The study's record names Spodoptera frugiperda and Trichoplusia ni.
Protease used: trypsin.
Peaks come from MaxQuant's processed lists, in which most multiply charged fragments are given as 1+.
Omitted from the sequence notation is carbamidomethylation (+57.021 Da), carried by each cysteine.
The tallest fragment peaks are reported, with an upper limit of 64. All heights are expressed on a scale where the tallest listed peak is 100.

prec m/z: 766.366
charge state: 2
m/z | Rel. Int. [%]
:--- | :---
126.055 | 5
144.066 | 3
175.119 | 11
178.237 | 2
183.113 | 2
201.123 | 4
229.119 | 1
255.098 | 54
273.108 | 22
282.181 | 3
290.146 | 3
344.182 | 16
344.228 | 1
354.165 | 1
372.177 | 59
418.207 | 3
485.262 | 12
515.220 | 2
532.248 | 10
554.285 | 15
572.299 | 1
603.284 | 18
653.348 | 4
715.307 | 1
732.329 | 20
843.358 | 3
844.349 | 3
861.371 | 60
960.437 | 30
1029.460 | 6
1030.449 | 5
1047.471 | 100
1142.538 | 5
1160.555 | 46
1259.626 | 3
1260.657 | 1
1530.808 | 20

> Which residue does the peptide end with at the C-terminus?
That is arginine (R).

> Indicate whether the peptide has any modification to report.
Yes, report acetylation on the N-terminus.

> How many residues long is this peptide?
13 residues.

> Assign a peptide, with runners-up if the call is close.
(ac)-TEVLSVEEANQDR, probability 99%

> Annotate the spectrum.
175.119 (y1), 290.146 (y2), 418.207 (y3), 532.248 (y4), 603.284 (y5), 732.329 (y6), 861.371 (y7), 960.437 (y8), 1047.471 (y9), 1160.555 (y10), 1259.626 (y11), 144.066 (b1), 273.108 (b2), 372.177 (b3), 485.262 (b4), 572.299 (b5), 515.220 (y4-17), 715.307 (y6-17), 843.358 (y7-18), 844.349 (y7-17), 1029.460 (y9-18), 1030.449 (y9-17), 1142.538 (y10-18), 255.098 (b2-18), 354.165 (b3-18), 554.285 (b5-18), 653.348 (b6-18), 344.182 (a3), 183.113 (int LS-18), 201.123 (int LS), 229.119 (int EV)

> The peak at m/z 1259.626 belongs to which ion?
Ion: y11. m/z: 1259.626. Corresponds to the last 11 residues (VLSVEEANQDR), charge 1+.

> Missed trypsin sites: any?
Missed cleavages: none.

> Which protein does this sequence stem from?
Probable cGMP 3',5'-cyclic phosphodiesterase subunit delta (LOC113507670, A0A7E5X1M8, Trichoplusia ni), residues 2 to 14.

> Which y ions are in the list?
y1, y2, y3, y4, y5, y6, y7, y8, y9, y10 and y11.